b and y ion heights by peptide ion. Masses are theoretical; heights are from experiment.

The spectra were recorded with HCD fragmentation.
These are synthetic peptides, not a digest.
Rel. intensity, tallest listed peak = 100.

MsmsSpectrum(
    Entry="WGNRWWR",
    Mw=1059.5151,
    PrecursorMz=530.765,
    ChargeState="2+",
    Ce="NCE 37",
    ms2={175.119: (100, "y1"), 361.198: (21, "y2"), 409.214: (5, "y5^2"), 437.725: (12, "y6^2"), 514.252: (56, "b4"), 547.278: (27, "y3"), 700.331: (13, "b5"), 886.411: (14, "b6")}
)

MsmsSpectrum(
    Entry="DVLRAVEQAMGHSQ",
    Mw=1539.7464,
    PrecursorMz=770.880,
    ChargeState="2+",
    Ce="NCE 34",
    ms2={147.076: (29, "y1"), 215.103: (6, "b2"), 234.108: (25, "y2"), 371.167: (33, "y3"), 428.189: (24, "y4"), 456.251: (9, "b8^2"), 484.288: (12, "b4"), 491.769: (10, "b9^2"), 555.325: (3, "b5"), 559.229: (13, "y5"), 607.291: (2, "y11^2"), 630.266: (9, "y6"), 654.330: (48, "b12^2"), 663.833: (3, "y12^2"), 697.846: (61, "b13^2"), 713.367: (13, "y13^2"), 758.325: (4, "y7"), 783.436: (29, "b7"), 887.368: (6, "y8"), 911.495: (21, "b8"), 982.532: (33, "b9"), 986.436: (4, "y9"), 1113.572: (48, "b10"), 1170.594: (100, "b11"), 1307.652: (6, "b12")}
)

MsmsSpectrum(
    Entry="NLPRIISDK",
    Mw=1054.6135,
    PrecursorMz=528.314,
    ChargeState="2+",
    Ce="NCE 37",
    ms2={147.113: (35, "y1"), 228.134: (11, "b2"), 262.140: (16, "y2"), 349.172: (18, "y3"), 414.751: (33, "y7^2"), 462.256: (4, "y4"), 471.293: (8, "y8^2"), 481.288: (9, "b4"), 575.340: (3, "y5"), 594.372: (10, "b5"), 707.456: (11, "b6"), 731.441: (3, "y6"), 794.488: (9, "b7"), 828.494: (100, "y7"), 909.515: (31, "b8"), 941.578: (2, "y8")}
)

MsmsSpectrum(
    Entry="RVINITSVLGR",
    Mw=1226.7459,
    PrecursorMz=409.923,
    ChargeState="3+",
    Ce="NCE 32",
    ms2={175.119: (11, "y1"), 232.140: (12, "y2"), 242.156: (2, "b4^2"), 256.177: (8, "b2"), 345.224: (31, "y3"), 349.221: (4, "b6^2"), 369.261: (14, "b3"), 444.293: (20, "y4"), 483.304: (100, "b4"), 531.325: (83, "y5"), 596.388: (31, "b5"), 632.373: (34, "y6"), 697.436: (3, "b6"), 784.468: (4, "b7"), 883.536: (1, "b8")}
)